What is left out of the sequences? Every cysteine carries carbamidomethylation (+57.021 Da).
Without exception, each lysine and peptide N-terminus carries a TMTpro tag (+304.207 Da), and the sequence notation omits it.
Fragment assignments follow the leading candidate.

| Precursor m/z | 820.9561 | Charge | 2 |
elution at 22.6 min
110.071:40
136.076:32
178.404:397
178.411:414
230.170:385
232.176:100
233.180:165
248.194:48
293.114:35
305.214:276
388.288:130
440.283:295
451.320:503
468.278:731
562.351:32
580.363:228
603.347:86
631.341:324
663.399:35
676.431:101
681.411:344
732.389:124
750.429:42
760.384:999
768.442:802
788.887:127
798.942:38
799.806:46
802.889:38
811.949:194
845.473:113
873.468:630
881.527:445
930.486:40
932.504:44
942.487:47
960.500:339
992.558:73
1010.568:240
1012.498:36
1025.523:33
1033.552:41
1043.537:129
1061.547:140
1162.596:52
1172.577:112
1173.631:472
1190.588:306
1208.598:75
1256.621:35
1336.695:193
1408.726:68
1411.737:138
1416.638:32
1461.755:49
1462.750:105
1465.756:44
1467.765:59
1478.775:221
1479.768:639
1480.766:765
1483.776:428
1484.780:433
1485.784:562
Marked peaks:
760.384: b3
768.442: y4
468.278: b1
873.468: b4
451.320: y1
1173.631: y7
881.527: y5
681.411: y3
960.500: b5
631.341: b2
1190.588: b7
440.283: a1
305.214: whole tag
1010.568: y6
580.363: y2
811.949: parent-H2O 2+
1061.547: b6
1043.537: b6-H2O
732.389: a3
845.473: a4
1172.577: b7-H2O
603.347: a2
992.558: y6-H2O
1162.596: a7
942.487: b5-H2O
932.504: a5
750.429: y4-H2O
1033.552: a6
293.114: int(YE)
663.399: y3-H2O
562.351: y2-H2O
136.076: Y immonium
ID: YYEISTEK 99%
Modified residues: only the fixed ones | Formula: C63[13C]14H119N11[15N]4O23 | Error: +1.3 ppm | Matched intensity: 58% | Bonds covered: 7 of 7 | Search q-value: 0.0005 | From protein: Coronin-2B (CORO2B, Q9UQ03) | Protein's organism: Homo sapiens | Residues the ladder does not order: none

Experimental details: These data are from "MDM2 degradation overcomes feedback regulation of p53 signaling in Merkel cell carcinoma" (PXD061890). This sample is of Homo sapiens origin. enzyme=trypsin. MS/MS on Orbitrap Fusion Lumos, fragmentation by HCD.